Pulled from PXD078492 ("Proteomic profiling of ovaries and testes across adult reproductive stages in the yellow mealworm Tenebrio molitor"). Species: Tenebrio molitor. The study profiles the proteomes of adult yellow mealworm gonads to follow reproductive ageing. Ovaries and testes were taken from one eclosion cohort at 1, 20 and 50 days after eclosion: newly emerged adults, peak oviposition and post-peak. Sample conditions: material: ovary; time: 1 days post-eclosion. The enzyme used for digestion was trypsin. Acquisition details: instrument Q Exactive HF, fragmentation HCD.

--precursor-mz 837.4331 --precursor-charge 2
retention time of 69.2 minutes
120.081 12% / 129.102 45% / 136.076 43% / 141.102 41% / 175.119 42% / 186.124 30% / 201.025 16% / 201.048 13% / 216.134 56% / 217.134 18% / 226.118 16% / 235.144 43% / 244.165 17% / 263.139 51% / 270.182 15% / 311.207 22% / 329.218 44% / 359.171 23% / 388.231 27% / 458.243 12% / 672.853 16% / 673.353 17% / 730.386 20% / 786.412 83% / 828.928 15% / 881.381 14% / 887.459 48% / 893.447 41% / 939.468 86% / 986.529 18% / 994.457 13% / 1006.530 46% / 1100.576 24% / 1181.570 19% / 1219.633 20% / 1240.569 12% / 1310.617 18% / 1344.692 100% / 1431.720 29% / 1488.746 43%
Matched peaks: 175.12 y1 +R; 388.23 y3 +NV; 730.39 y6 +NLD; 893.45 y7 +Y; 1006.53 y8 +I; 1219.63 y10 +NV; 1431.72 y12 +PD; 1488.75 y13 +G; 186.12 b1 +(cam)-K; 226.12 b2-NH3; 828.93 precursor-NH3²⁺; 136.08 imm(Y)
Proposed sequence: (cam)-KGPDNVIYNLDNVR
Confidence: 0.75
Other contenders: K(cam)GPDNVIYNLDNVR 0.10
Localization is not certain.
Organism: Tenebrio molitor